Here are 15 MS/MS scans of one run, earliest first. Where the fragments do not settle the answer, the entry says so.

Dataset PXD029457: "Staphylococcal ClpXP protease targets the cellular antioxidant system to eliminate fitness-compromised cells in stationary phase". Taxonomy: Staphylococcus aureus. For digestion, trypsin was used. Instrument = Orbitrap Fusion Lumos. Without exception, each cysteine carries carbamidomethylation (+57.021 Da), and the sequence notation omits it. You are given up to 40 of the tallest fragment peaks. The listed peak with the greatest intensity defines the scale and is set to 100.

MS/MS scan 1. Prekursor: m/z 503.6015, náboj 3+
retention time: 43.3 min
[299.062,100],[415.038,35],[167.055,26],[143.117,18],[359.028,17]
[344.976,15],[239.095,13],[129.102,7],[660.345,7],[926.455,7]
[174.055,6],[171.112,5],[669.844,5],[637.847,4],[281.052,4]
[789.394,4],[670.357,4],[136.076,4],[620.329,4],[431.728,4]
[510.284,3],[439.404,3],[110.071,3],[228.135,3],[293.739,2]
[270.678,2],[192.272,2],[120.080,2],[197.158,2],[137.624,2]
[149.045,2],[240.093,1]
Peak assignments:
imm H	110.071
a2	143.117
b2	171.112
b3	228.135
y12-CH4SO²⁺	637.847
y6	660.345
y12²⁺	669.844
y7	789.394
y8	926.455
Peptide call: GIGLEIHEGPM(+15.99)LAR (0.90)
Molecular formula: C65H109N19O20S | Monoisotopic mass: 1507.7817 Da

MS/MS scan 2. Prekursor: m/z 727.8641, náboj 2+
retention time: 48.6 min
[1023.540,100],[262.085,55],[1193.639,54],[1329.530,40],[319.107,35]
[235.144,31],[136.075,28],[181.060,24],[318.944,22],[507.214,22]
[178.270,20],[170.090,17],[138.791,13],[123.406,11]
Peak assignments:
imm Y	136.075
b2	262.085
b3	319.107
y9	1023.540
y11	1193.639
Peptide call: NM(+15.99)GIGYTVIVDEK (0.85)
Molecular formula: C63H103N15O22S | Monoisotopic mass: 1453.7123 Da

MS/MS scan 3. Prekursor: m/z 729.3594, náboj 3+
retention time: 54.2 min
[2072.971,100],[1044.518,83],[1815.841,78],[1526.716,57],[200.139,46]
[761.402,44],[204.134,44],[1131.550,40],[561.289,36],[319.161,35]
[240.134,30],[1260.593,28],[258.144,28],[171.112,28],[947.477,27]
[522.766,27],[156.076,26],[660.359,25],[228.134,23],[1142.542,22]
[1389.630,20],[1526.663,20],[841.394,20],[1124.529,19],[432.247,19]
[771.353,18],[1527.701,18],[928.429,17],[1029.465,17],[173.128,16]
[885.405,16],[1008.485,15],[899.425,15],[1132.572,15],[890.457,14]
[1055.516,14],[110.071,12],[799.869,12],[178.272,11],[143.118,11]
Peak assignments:
imm H	110.071
a2	143.118
b2	171.112
y2	204.134
b3-H2O	240.134
b3	258.144
y3	319.161
y4	432.247
y10²⁺	522.766
y5	561.289
b7	660.359
y7	761.402
y8	890.457
y17-H2O²⁺	899.425
y9	947.477
y19²⁺	1008.485
y10	1044.518
b10	1055.516
b11-H2O	1124.529
y11	1131.550
b11	1142.542
y12	1260.593
y13	1389.630
b15	1526.716
y17	1815.841
y20	2072.971
Peptide call: IGSLFAAHEESPGETVELDGK (0.99)
Molecular formula: C95H148N24O35 | Monoisotopic mass: 2185.0539 Da

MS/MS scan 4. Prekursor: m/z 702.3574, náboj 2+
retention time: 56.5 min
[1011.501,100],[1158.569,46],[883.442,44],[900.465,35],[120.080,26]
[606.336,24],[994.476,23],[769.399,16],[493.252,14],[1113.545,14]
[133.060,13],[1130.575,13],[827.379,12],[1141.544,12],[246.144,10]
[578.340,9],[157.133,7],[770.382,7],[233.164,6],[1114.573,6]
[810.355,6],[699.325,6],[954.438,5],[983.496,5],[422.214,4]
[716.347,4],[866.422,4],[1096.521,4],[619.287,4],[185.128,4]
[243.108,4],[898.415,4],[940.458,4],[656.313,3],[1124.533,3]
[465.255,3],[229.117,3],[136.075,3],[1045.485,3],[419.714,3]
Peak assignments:
imm F	120.080
y1	133.060
imm Y	136.075
a2	157.133
b2	185.128
y2-NH3	229.117
int. NQ	243.108
y2	246.144
int. LGNH	422.214
a5	465.255
b5	493.252
a6	578.340
b6	606.336
b7	769.399
b8-NH3	866.422
b8	883.442
b9-NH3	994.476
b9	1011.501
a10	1130.575
b10-NH3	1141.544
b10	1158.569
Peptide call: ALGNHIYNQFIN (0.99)
Molecular formula: C64H94N18O18 | Monoisotopic mass: 1402.6993 Da

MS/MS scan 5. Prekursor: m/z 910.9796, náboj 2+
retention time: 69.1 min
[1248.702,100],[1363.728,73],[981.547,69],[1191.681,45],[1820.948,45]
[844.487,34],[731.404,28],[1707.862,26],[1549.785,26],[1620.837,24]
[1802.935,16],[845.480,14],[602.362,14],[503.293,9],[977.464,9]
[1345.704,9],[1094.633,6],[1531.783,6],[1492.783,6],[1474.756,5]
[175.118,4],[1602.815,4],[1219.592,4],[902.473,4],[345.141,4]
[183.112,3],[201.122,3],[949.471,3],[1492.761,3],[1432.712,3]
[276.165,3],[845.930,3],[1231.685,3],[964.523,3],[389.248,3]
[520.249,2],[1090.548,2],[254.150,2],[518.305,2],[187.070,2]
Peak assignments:
y1	175.118
y2	276.165
b3	345.141
y3	389.248
int. FLRT	518.305
prec-NH3²⁺	902.473
y10-NH3	1231.685
y10	1248.702
y11-H2O	1345.704
y11	1363.728
b12	1432.712
prec	1820.948
Peptide call: TNEIDLFLRTNDITR (0.75)

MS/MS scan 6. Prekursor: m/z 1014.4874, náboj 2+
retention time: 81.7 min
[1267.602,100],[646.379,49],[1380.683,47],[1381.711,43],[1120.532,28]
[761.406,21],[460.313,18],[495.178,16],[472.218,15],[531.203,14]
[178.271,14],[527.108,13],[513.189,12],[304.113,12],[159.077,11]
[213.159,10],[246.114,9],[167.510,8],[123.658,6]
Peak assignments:
b2	159.077
int. VI	213.159
int. SDT	304.113
y4	460.313
b6-H2O	531.203
y6	646.379
y7	761.406
y10	1120.532
y11	1267.602
y12	1380.683
Peptide call: SASDTSVIFEETDGETVLK (0.90)
Molecular formula: C86H138N20O36 | Monoisotopic mass: 2026.9583 Da

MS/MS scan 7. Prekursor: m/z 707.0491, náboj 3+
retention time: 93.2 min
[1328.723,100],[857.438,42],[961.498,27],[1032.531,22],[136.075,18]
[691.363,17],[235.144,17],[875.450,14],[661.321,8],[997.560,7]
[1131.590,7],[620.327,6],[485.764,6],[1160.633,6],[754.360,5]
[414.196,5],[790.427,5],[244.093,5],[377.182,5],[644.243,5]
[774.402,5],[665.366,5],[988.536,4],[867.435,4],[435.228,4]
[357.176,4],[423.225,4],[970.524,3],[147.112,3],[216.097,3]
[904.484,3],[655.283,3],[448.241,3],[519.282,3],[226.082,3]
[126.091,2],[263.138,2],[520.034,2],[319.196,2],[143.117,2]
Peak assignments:
imm K(ac)-NH3	126.091
imm Y	136.075
a1	143.117
y1	147.112
y3	319.196
b3	435.228
y4	448.241
b8-H2O²⁺	485.764
y5	519.282
y6	620.327
b5	661.321
b12²⁺	665.366
y7	691.363
b6	774.402
y8	790.427
b7-H2O	857.438
b7	875.450
y9	904.484
y10	961.498
b8-H2O	970.524
b8	988.536
y11	1032.531
y12	1131.590
y14-NH3	1328.723
Peptide call: K(+42.01)TYPEITLVAGNVATAEATK (0.50); alternatively (+42.01)-KTYPEITLVAGNVATAEATK (0.40)

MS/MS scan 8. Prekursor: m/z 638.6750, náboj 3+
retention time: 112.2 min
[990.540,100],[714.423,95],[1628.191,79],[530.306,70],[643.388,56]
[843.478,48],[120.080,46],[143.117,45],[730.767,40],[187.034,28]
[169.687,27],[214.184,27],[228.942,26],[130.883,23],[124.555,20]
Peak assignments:
imm F	120.080
a2	143.117
y4	530.306
y5	643.388
y6	714.423
y7	843.478
y8	990.540
Peptide call: GIEPNNSVLFEAINLQR (0.90)
Molecular formula: C84H136N24O27 | Monoisotopic mass: 1913.0007 Da

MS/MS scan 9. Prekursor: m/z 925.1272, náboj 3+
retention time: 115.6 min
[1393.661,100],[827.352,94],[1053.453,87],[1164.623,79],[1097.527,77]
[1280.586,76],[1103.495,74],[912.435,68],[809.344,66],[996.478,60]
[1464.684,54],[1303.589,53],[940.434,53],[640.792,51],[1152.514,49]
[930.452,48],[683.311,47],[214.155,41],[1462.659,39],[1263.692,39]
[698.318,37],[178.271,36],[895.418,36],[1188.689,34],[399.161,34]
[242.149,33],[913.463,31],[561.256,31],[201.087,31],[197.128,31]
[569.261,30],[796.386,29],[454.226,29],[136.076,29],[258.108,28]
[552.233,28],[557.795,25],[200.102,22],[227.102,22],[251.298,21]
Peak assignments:
int. AE	201.087
int. QI-CO	214.155
int. PE	227.102
int. QI	242.149
y3	399.161
y5-NH3	552.233
y5	569.261
b12²⁺	640.792
b6	683.311
y7	796.386
b8-H2O	809.344
b8	827.352
y9	996.478
b10	1053.453
y10	1097.527
b11	1152.514
b12	1280.586
b13	1393.661
b14	1464.684
Peptide call: VHETDTGSPEVQIAVLTAEINAVNEH (0.90)
Molecular formula: C118H189N33O44 | Monoisotopic mass: 2772.3566 Da

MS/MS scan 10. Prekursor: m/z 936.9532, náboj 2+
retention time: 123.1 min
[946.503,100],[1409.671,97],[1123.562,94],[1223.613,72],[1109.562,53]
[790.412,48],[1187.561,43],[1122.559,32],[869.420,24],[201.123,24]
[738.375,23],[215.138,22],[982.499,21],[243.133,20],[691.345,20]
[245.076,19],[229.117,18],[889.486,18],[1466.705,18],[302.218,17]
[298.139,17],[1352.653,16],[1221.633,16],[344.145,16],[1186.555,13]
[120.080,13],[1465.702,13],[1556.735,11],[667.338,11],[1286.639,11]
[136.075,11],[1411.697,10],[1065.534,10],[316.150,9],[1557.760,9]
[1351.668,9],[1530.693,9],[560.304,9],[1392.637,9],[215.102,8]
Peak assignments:
imm Y	136.075
a2	215.138
b2	243.133
y5	667.338
y6	738.375
y7	869.420
y8	982.499
y9-CH4SO	1065.534
y10-CH4SO	1122.559
y10-CH4SO M+1	1123.562
y10	1186.555
y10 M+1	1187.561
y13-CH4SO	1465.702
y13-CH4SO M+1	1466.705
Peptide call: ELVDEVGM(+15.99)LMAYEVTR via the M+2 peak (0.90)
Molecular formula: C80H131N19O28S2 | Monoisotopic mass: 1869.8852 Da
Further peaks fit a co-eluting peptide: DLSFGENYGIVMEELR, 2+, precursor 936.45. Ions: b2 229.117, b3 316.150, y8 946.503, y9 1109.562, y11 1352.653, y12 1409.671, y13 1556.735

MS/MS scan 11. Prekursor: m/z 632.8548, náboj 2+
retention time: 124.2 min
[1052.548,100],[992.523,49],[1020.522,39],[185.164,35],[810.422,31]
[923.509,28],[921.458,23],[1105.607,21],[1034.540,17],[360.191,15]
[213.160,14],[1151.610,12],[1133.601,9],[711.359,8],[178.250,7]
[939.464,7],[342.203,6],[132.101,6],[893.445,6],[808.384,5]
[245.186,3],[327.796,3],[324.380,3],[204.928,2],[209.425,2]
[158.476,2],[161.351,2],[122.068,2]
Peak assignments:
y1	132.101
a2	185.164
b2	213.160
y2	245.186
b3	342.203
y6	711.359
y7	810.422
b8	921.458
y8	923.509
a9	992.523
b9	1020.522
y9-H2O	1034.540
y9	1052.548
a10	1105.607
b10	1133.601
y10	1151.610
Peptide call: IVEIVEESVII, carrying a sodium ion in place of a proton (+21.982 Da) at an undetermined site (0.45); alternatively LVEIVEESVII with a sodium ion in place of a proton (+21.982 Da); the site is not settled (0.45)

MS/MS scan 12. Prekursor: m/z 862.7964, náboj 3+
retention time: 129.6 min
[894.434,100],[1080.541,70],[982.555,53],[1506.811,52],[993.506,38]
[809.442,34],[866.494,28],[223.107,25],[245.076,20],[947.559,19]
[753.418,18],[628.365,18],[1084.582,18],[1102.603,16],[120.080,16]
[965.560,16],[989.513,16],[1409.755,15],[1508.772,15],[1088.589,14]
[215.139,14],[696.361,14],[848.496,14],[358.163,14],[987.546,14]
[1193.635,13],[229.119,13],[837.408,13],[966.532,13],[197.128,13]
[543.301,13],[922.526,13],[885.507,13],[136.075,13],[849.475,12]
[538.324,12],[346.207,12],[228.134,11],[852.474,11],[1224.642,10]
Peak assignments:
imm F	120.080
b2-H2O	197.128
b2	215.139
int. DI	229.119
int. DE	245.076
y3	346.207
int. IDE	358.163
int. PDILV	538.324
b7	753.418
y7	837.408
b8-H2O	848.496
b8-NH3	849.475
b8	866.494
y8	894.434
b9-H2O	947.559
b9	965.560
y9	993.506
y10	1080.541
y11	1193.635
Peptide call: ITVNPDILVIDEALSVGDQTFAQK (0.90)
Molecular formula: C115H188N28O39 | Monoisotopic mass: 2585.3588 Da

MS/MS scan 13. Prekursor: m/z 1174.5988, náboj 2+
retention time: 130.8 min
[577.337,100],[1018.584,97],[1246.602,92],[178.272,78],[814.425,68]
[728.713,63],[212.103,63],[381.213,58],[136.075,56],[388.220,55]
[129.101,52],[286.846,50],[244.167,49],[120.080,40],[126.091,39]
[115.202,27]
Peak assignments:
y1-H2O	129.101
imm Y	136.075
b2	212.103
y2	244.167
y4	388.220
Peptide call: PNYTDVIELDLSTVEASLSGPK (0.60)

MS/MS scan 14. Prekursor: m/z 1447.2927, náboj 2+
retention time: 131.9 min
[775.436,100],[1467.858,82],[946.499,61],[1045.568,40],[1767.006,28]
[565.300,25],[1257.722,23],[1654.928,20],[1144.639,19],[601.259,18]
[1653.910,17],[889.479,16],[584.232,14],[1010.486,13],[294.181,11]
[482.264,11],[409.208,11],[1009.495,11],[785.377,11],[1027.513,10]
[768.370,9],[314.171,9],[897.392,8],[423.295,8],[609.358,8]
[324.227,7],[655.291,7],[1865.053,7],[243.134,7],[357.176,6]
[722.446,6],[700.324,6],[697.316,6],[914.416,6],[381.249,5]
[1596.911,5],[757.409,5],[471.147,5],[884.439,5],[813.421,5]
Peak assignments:
b2	243.134
y2	294.181
b3	314.171
int. PIL	324.227
int. AIGD	357.176
y3	409.208
int. PILV	423.295
int. PLGVD	482.264
y5	565.300
y7	775.436
y8	889.479
b9-NH3	897.392
b9	914.416
y9	946.499
b10-H2O	1009.495
b10-NH3	1010.486
b10	1027.513
y10	1045.568
y11	1144.639
y12	1257.722
y14	1467.858
y15	1596.911
y16	1653.910
y17	1767.006
Peptide call: EIAIGDSNNLVLGEPILVVGNPLGVDFK via the M+1 peak (0.99)
Molecular formula: C131H214N32O41 | Monoisotopic mass: 2891.5644 Da

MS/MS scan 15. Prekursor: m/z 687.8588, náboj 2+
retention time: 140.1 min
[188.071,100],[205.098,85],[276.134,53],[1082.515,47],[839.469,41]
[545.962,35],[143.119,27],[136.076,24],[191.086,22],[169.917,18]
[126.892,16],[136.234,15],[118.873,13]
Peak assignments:
a2	143.119
y1	205.098
y2	276.134
b9	839.469
Peptide call: GIGQALLDAIM(+15.99)AW (0.90)
Molecular formula: C62H99N15O18S | Monoisotopic mass: 1373.7013 Da